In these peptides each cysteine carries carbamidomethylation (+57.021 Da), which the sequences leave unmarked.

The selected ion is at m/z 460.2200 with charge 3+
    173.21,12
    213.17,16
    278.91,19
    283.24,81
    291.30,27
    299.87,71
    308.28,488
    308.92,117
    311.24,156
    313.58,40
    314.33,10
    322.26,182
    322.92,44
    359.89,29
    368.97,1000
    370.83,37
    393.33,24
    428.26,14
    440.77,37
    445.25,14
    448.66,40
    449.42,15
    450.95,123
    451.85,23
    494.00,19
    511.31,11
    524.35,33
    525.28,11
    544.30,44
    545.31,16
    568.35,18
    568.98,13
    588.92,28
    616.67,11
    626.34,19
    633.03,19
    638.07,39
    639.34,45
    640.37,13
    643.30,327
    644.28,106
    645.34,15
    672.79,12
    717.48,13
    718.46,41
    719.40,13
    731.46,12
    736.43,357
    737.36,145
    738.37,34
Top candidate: NEHYVPDMFVK
Conf.: 99%
Lower-ranked matches: none
Theoretical neutral mass: 1377.6387 Da | Precursor error: -0.4 ppm | Intensity explained: 64% | Bond coverage: 5 of 10 | Observed mass: 1377.638 Da
Peak identities: 311.24 [y5-H2O^2], 322.26 [b5^2], 359.89 [y6-H2O^2], 368.97 [y6^2], 370.83 [b6^2], 393.33 [y3], 524.35 [y4], 525.28 [y4 M+1], 544.30 [b4], 545.31 [b4 M+1], 639.34 [y5], 640.37 [y5 M+1], 643.30 [b5], 644.28 [b5 M+1], 718.46 [y6-H2O], 719.40 [y6-H2O M+1], 736.43 [y6], 737.36 [y6 M+1]

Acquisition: The sample is from Eubacterium limosum. Conditions of this sample: strain: ATCC 8486; material: cells; medium: defined medium with 50 mM proline betaine; treatment: growth substrate proline betaine. Proteolysis: trypsin. Measured on Orbitrap Fusion. The fragment scans are low resolution (about ±0.5 m/z).